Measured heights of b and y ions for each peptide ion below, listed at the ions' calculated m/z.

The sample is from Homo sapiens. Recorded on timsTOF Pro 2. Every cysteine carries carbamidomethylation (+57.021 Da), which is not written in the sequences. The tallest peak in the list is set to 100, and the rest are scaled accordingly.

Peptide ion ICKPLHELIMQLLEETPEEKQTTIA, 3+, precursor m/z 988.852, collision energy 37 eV
405.234	19	y4
496.273	49	b8++
533.293	43	y5
618.336	35	b10++
623.812	44	y11++
661.388	34	y6
682.365	32	b11++
738.907	66	b12++
795.449	36	b13++
859.970	35	b14++
924.492	44	b15++
975.015	21	b16++
1016.526	100	y9
1117.573	22	y10
1152.584	32	b19++
1177.101	26	y20++
1216.632	25	b20++
1246.616	27	y11
1331.185	32	b22++
1375.659	24	y12
1381.709	20	b23++

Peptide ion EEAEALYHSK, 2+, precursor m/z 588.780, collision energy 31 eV
259.092	36	b2
330.130	33	b3
371.204	33	y3
459.172	31	b4
530.209	4	b5
534.267	65	y4
643.293	34	b6
647.351	25	y5
718.388	40	y6
806.357	28	b7
847.431	100	y7
918.468	68	y8
943.416	27	b8
1047.510	25	y9

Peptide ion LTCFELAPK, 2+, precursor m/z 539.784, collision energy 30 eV
215.139	32	b2
244.166	43	y2
315.203	3	y3
375.170	42	b3
428.287	23	y4
522.238	38	b4
557.329	70	y5
651.281	95	b5
704.398	95	y6
764.365	15	b6
835.402	9	b7
864.428	100	y7
932.455	25	b8
965.476	67	y8

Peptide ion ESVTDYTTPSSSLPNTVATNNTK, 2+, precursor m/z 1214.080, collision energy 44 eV
417.198	65	b4
476.246	48	y4
577.294	77	y5
648.331	100	y6
747.400	38	y7
796.336	45	b7
848.447	70	y8
897.384	50	b8
1059.543	83	y10
1172.627	81	y11
1530.776	47	y15

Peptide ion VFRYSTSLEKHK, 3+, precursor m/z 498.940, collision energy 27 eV
284.172	60	y2
371.216	80	y6++
403.245	77	b3
412.267	73	y3
477.756	91	b8++
541.309	100	y4
653.341	38	b5
654.393	90	y5
674.854	58	b11++
698.373	84	y11++
741.425	84	y6
841.420	54	b7
842.473	17	y7
929.505	56	y8
954.504	7	b8
1083.547	64	b9
1092.568	30	y9

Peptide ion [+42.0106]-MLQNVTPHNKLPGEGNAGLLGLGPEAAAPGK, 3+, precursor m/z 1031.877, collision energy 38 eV
372.224	73	y4
740.394	54	y8
797.415	62	y9
1064.054	100	b20++
1080.605	89	y12
1177.618	73	b23++
1183.135	54	y25++

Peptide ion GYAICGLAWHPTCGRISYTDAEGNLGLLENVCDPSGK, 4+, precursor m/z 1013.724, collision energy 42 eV
292.129	61	b3
388.219	100	y4
405.213	29	b4
503.219	59	y9++
503.246	50	y5
559.761	83	y10++
565.244	63	b5
616.303	92	y11++
644.814	49	y12++
663.277	91	y6
735.349	75	b7
762.345	50	y7
806.387	7	b8
876.388	43	y8
907.435	77	b16++
992.466	58	b9
1005.431	67	y9
1118.515	46	y10
1129.525	40	b10
1140.520	64	b20++
1176.038	42	b21++
1176.555	94	y22++
1231.599	43	y11
1240.560	68	b22++
1288.620	45	y12
1326.092	65	b24++
1382.634	51	b25++
1411.145	47	b26++
1413.655	61	y26++
1467.687	33	b27++
1524.229	47	b28++
1588.750	53	b29++

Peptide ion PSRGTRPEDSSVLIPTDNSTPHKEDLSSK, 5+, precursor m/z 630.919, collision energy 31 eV
321.177	30	y3
341.193	33	b3
498.746	28	b9++
499.262	55	b5
549.288	34	y5
585.779	38	b11++
635.313	71	b12++
671.833	100	y12++
678.330	32	y6
691.855	95	b13++
729.347	48	y13++
748.397	64	b14++
779.871	49	y14++
806.425	33	y7
828.397	68	y15++
1040.537	25	y9
1382.702	18	b13